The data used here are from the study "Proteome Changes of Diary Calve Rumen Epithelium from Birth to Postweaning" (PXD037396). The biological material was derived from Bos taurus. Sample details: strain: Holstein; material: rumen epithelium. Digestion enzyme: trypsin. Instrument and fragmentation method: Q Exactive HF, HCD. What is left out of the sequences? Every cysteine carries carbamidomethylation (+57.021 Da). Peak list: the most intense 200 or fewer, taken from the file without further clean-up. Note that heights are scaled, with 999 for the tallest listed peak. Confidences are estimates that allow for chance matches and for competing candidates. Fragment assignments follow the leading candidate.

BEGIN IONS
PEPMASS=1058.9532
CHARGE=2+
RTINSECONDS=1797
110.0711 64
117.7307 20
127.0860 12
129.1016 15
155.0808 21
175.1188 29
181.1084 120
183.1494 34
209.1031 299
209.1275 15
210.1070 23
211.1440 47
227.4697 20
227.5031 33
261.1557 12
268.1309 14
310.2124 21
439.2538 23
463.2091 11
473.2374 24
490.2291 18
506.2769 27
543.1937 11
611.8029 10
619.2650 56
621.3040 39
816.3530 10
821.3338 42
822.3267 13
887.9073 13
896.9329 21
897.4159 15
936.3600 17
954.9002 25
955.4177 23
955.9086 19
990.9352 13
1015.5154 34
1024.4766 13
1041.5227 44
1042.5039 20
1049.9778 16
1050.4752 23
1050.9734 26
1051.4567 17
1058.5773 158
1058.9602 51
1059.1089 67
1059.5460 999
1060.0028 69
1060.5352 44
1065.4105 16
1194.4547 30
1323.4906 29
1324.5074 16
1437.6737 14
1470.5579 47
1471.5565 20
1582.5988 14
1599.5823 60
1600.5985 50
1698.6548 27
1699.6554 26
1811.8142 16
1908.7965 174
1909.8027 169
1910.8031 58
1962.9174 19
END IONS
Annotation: 490.23 y4; 619.27 y5; 821.33 y7; 936.36 y8; 1065.41 y9; 1194.45 y10; 1323.49 y11; 1470.56 y12; 1599.58 y13; 1698.65 y14; 1908.80 y16; 954.90 y16++; 209.10 b2; 1582.60 y13-NH3; 181.11 a2; 1058.96 prec++; 183.15 internal PL-CO; 211.14 internal PL; 310.21 internal PLV; 439.25 internal PLVE; 110.07 imm H; 210.11 b2 M+1; 1471.56 y12 M+1; 1600.60 y13 M+1; 1699.66 y14 M+1; 1909.80 y16 M+1; 1910.80 y16 M+2
Sequence: HAPLVEFEEEDSDEREAD [99%]
Formula: C88H129N23O38
Theoretical neutral mass: 2115.8869 Da
Mass error: +2.3 ppm
Explained intensity: 43%
Bond coverage: 11 of 17
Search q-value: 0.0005
Protein match: Methylcrotonoyl-CoA carboxylase subunit alpha, mitochondrial (MCCC1, E1BGC1)
Taxon: Bos taurus
Precursor neutral mass: 2115.892 Da
Order taken from the database: H1-A2, P3-L4, S12-D13, R15-D18